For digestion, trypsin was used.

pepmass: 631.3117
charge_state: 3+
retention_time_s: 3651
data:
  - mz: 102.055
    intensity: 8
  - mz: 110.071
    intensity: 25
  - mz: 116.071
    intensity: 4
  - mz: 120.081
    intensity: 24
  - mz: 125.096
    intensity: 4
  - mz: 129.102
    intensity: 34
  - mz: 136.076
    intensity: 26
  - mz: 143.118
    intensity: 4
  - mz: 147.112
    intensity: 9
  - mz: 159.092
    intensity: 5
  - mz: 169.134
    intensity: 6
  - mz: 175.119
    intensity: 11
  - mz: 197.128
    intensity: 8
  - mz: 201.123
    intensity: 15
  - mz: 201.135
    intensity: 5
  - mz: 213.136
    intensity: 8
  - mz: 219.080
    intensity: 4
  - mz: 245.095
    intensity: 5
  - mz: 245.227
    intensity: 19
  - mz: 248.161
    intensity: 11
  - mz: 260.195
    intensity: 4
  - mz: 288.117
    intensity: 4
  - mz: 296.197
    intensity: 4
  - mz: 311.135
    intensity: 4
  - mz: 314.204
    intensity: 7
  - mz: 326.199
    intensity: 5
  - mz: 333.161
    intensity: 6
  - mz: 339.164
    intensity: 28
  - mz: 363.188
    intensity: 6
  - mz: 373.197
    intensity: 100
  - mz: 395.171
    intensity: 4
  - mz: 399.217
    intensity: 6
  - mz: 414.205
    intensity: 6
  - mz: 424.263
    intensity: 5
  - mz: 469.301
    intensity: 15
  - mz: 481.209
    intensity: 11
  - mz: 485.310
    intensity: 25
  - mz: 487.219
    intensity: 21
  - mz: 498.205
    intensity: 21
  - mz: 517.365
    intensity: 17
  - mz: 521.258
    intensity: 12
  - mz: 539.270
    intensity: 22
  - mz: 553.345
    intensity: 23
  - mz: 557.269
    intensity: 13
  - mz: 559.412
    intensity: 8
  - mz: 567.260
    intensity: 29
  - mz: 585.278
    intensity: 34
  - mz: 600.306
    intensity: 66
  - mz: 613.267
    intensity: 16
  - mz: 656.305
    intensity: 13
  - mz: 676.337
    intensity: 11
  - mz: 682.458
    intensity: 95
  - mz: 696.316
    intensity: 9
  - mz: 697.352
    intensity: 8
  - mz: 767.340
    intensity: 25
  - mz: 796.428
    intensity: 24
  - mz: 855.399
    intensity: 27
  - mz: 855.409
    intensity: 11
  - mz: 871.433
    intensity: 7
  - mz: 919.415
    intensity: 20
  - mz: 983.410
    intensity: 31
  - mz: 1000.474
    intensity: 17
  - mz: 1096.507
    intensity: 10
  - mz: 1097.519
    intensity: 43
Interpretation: M(+15.99)PELIPVLSESMWDTK
Conf.: 70%
Competing matches: MP(+15.99)ELIPVLSESMWDTK (confidence 30%)
Localization is not certain.
Peak identities (top candidate): 600.306 -> b5+; 129.102 -> y1-H2O+; 983.410 -> y8+; 767.340 -> y6+; 796.428 -> b7+; 487.219 -> b4+; 248.161 -> y2+; 1096.507 -> y9+; 147.112 -> y1+; 102.055 -> imm(E); 697.352 -> b6+; 363.188 -> y3+; 159.092 -> imm(W); 245.095 -> b2+; 116.071 -> y2-NH3++